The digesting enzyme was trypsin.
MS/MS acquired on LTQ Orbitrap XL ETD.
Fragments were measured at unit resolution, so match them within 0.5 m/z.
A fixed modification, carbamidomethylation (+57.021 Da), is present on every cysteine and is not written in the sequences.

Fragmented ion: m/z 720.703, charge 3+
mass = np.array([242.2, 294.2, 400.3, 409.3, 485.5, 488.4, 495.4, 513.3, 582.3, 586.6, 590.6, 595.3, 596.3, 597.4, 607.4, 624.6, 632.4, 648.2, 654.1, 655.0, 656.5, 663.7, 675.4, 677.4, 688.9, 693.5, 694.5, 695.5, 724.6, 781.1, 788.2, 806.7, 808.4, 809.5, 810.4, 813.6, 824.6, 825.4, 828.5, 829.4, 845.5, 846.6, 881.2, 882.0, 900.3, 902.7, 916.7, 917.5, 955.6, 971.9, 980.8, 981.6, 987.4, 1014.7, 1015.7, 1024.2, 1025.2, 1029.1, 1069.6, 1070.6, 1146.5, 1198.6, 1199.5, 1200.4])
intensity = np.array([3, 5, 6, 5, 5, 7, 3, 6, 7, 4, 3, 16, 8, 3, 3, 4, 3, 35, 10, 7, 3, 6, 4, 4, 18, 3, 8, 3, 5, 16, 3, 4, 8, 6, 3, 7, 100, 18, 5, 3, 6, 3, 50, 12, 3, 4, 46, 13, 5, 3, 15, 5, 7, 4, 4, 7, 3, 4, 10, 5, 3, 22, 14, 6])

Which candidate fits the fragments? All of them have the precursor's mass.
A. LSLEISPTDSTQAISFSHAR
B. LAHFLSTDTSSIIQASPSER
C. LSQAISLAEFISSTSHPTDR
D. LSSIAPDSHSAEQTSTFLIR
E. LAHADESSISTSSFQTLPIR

Option C. b and y ion matches: 3 for A, 6 for B, 15 for C, 4 for D and 5 for E.

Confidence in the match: secure
Annotated peaks: 488.4 y4 | 813.6 y7 | 987.4 y9 | 624.6 y11²⁺ | 688.9 y12²⁺ | 724.6 y13²⁺ | 781.1 y14²⁺ | 824.6 y15²⁺ | 881.2 y16²⁺ | 916.7 y17²⁺ | 980.8 y18²⁺ | 654.1 y18³⁺ | 1024.2 y19²⁺ | 400.3 b4 | 513.3 b5 | 607.4 y5-H2O | 694.5 y6-H2O | 648.2 y18-H2O³⁺ | 495.4 b5-H2O